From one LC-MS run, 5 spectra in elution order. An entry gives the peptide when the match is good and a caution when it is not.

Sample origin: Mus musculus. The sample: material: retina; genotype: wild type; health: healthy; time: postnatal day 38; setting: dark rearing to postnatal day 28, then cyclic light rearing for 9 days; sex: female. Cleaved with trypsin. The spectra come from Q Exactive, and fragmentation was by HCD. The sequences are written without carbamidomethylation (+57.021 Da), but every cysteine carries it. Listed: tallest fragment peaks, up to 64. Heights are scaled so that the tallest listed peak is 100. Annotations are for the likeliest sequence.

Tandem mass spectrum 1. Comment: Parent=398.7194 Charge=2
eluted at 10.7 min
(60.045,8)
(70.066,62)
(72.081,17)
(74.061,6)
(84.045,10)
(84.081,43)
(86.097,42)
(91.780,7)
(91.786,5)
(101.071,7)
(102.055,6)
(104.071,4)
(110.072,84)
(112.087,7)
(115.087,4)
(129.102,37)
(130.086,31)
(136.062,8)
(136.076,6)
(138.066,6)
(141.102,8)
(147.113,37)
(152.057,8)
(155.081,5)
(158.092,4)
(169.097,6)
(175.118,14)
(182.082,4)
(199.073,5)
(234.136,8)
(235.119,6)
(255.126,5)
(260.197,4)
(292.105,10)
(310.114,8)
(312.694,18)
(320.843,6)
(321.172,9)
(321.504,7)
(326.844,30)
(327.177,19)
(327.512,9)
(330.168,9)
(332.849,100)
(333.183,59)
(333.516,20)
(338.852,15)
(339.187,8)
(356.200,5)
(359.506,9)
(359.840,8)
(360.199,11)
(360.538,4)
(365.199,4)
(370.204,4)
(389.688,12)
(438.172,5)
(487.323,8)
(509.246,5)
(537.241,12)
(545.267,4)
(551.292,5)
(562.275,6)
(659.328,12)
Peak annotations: immonium H at 110.072, immonium K-NH3 at 84.081, immonium L/I at 86.097, y1-H2O at 129.102, y1 at 147.113, y1-NH3 at 130.086, y6++ at 312.694, immonium V at 72.081, b6 at 537.241, b3-H2O at 292.105, b3 at 310.114, y5 at 487.323, b5 at 438.172, a6 at 509.246, y7++ at 370.204, y2 at 260.197
Proposed sequence: GDHAGVLK 0.85; something unlisted 0.15
Precursor mass error: +0.4 ppm
Taxon: Mus musculus

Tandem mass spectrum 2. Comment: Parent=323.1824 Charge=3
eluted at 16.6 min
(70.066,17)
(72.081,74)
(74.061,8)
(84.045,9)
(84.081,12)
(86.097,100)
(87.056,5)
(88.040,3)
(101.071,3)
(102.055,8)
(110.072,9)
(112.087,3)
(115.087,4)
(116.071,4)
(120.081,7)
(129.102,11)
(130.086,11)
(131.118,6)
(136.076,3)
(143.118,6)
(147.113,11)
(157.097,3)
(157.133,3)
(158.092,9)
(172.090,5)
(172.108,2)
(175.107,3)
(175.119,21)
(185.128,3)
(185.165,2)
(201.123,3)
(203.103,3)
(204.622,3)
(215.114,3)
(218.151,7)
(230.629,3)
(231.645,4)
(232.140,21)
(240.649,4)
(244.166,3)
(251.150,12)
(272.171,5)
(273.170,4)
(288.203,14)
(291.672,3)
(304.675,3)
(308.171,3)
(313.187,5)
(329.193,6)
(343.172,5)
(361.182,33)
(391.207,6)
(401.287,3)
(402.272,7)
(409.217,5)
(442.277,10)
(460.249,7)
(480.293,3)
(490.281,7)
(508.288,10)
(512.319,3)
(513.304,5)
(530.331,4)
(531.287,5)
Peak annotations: immonium L/I at 86.097, immonium V at 72.081, y3 at 361.182, y1 at 175.119, y2 at 232.140, b2 at 251.150, b5 at 508.288, immonium H at 110.072, y1-NH3 at 158.092, immonium E-H2O at 84.045, immonium T at 74.061, immonium E at 102.055, y4 at 460.249, b5-H2O at 490.281, b4-H2O at 391.207, b4 at 409.217, y3-H2O at 343.172, y3-H2O++ at 172.090, immonium R-NH3 at 112.087, b3 at 308.171, y2-NH3 at 215.114, int TV at 201.123, a5 at 480.293, y4++ at 230.629
Proposed sequence: LHGTVVEGR 0.95
Precursor mass error: +0.7 ppm

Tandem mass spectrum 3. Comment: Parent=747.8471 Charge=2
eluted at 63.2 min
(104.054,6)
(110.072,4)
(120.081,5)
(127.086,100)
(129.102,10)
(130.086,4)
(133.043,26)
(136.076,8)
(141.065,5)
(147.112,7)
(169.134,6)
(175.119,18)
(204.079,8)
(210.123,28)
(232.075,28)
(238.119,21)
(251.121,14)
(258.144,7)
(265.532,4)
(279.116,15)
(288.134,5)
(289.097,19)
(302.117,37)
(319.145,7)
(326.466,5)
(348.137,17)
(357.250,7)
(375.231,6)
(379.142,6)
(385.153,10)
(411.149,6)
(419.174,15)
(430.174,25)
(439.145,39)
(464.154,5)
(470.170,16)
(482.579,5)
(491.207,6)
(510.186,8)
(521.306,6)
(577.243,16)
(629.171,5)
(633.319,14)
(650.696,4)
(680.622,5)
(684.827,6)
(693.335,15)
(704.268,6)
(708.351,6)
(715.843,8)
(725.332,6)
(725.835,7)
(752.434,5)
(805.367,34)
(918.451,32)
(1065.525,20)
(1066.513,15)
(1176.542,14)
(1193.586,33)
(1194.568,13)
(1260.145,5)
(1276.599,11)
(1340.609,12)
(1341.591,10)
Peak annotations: no ion series assigned
Proposed sequence: unknown

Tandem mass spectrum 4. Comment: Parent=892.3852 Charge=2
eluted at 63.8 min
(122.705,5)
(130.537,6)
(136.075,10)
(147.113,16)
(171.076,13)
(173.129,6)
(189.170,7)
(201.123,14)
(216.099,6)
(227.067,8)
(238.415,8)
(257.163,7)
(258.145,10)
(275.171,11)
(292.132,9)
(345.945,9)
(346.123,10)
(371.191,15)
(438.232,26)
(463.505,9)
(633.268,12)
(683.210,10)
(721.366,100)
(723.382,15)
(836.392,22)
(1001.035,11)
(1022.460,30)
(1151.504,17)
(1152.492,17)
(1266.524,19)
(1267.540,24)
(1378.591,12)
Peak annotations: no ion series assigned
Proposed sequence: not identified

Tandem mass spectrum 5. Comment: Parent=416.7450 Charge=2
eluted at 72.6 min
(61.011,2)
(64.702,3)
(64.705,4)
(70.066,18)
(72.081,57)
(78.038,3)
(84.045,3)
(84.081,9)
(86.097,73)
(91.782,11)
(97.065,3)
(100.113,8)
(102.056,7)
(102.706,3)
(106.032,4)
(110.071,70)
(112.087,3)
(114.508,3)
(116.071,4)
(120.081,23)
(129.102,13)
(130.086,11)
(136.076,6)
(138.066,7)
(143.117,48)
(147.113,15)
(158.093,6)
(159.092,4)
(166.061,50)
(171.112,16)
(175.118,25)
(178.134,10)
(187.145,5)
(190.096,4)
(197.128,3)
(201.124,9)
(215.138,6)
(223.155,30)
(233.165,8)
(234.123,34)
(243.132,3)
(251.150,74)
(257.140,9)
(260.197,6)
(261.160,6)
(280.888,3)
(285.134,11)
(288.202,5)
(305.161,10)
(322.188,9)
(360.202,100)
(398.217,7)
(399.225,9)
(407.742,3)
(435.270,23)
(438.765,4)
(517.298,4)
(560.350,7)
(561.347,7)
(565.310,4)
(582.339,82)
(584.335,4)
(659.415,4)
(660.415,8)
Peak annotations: no ion series assigned
Proposed sequence: no confident match